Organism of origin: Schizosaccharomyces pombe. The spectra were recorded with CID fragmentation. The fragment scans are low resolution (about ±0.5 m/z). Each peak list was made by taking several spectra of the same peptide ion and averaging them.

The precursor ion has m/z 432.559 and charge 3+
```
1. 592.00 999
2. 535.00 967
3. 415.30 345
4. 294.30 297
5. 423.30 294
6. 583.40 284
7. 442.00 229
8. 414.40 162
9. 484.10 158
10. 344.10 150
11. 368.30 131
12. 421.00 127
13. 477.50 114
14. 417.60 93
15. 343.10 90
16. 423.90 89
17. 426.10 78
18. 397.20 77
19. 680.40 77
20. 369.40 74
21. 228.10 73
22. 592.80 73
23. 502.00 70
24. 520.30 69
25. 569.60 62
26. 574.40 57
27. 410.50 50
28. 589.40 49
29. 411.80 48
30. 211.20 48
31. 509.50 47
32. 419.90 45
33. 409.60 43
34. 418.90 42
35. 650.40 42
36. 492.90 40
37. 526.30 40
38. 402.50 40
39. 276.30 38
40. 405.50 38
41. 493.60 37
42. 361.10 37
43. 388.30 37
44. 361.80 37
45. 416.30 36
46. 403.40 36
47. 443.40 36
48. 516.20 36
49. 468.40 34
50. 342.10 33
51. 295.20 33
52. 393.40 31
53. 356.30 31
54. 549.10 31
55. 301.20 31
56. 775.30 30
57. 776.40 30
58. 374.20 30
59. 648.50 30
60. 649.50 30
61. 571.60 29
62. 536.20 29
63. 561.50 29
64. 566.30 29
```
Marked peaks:
| m/z | ion |
|---|---|
| 294.30 | y2+ |
| 423.30 | y3+ |
| 520.30 | y4+ |
| 368.30 | y6++ |
| 442.00 | y7++ |
| 477.50 | y8++ |
| 535.00 | y9++ |
| 592.00 | y10++ |
| 228.10 | b2+ |
| 343.10 | b3+ |
| 414.40 | b4+ |
| 776.40 | b7+ |
Suggested sequence: LNDAFSKPEFK
P(correct): 99%
Molecular formula: C60H90N14O18
Backbone bonds with an ion: 8 of 10
Species: Schizosaccharomyces pombe
Order taken from the database: S6-K7, F10-K11